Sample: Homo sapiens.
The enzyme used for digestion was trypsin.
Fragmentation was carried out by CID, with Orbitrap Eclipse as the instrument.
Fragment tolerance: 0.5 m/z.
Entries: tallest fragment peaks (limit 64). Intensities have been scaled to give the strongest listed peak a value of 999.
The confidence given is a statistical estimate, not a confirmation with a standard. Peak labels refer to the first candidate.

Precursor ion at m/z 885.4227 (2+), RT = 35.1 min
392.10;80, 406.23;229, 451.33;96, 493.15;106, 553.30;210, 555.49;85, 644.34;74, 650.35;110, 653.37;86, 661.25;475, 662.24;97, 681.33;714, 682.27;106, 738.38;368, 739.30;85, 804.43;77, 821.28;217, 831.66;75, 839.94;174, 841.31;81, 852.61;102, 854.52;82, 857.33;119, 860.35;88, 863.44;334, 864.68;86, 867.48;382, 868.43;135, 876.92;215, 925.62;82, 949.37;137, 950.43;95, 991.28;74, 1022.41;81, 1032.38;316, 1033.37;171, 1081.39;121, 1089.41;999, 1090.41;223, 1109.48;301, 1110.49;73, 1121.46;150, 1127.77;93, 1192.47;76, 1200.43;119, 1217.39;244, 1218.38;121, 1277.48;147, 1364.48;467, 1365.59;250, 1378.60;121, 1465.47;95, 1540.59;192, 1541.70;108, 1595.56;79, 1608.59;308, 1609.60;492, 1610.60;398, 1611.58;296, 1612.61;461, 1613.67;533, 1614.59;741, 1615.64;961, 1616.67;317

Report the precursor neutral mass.
First m/z − 1.00728, then × 2: 1768.831 Da.

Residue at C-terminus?
Arginine, R.

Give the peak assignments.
{"392.10": "y3", "493.15": "y4", "661.25": "y6", "821.28": "y7", "1032.38": "y9", "1089.41": "y10", "1217.39": "y11", "1364.48": "y12", "406.23": "b1", "553.30": "b2", "681.33": "b3", "738.38": "b4", "949.37": "b6", "1109.48": "b7", "1277.48": "b9", "1378.60": "b10", "1595.56": "b12", "644.34": "y6-NH3", "804.43": "y7-NH3", "1200.43": "y11-NH3", "653.37": "a3", "662.24": "y6 isotope", "682.27": "b3 isotope", "739.30": "b4 isotope", "950.43": "b6 isotope", "1033.37": "y9 isotope", "1090.41": "y10 isotope", "1110.49": "b7 isotope", "1218.38": "y11 isotope", "1365.59": "y12 isotope"}

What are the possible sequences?
- (tmtpro)-TFQGPNC(cam)PATC(cam)GR, firm, 99%

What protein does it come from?
Angio-associated migratory cell protein (AAMP, Q13685), residues 210 to 222.

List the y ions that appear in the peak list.
y3, y4, y6, y7, y9, y10, y11 and y12.